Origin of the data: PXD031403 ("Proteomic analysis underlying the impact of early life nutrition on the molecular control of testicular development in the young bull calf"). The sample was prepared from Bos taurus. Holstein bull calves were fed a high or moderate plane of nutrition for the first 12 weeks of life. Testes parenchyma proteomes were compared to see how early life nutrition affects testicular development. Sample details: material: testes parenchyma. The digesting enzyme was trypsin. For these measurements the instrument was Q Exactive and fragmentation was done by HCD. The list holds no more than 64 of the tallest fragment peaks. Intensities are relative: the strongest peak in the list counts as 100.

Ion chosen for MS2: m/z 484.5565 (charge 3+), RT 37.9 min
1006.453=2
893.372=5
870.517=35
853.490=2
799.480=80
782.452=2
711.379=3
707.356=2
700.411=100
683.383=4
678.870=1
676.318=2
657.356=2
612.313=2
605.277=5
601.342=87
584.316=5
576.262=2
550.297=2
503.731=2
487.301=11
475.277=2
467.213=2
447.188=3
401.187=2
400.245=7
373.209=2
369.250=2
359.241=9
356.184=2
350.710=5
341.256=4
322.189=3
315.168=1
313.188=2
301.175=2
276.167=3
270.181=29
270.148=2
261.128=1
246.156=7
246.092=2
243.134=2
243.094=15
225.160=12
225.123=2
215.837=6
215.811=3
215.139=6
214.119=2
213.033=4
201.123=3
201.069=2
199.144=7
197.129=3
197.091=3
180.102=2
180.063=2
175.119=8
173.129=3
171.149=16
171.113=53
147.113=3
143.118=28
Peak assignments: 605.277 is y5, 676.318 is y6 +A, 893.372 is y8 +GC[Carbamidomethyl], 447.188 is y8++, 1006.453 is y9 +L, 503.731 is y9++, 246.092 is b2 +MN
Suggested sequence: MNSLLGC[Carbamidomethyl]APHQHS - 0.90
Modifications: carbamidomethylation on C7
Molecular formula: C59H94N20O19S2
Calculated monoisotopic mass: 1450.6446 Da
Precursor mass error: +2.1 ppm
Matched intensity: 3%
Backbone bonds with an ion: 5 of 12
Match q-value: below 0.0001
Taxon: Bos taurus
Observed mass: 1450.648 Da
Order not fixed by the main ion series: M1-N2, S3-L4, G6-C7, P9-S13
Likely co-fragmented peptide: VAVVNQIAR (2+), giving 171.113 is b2, 175.119 is y1, 246.156 is y2, 270.181 is b3, 359.241 is y3, 369.250 is b4, 487.301 is y4, 601.342 is y5, 700.411 is y6, 799.480 is y7, 870.517 is y8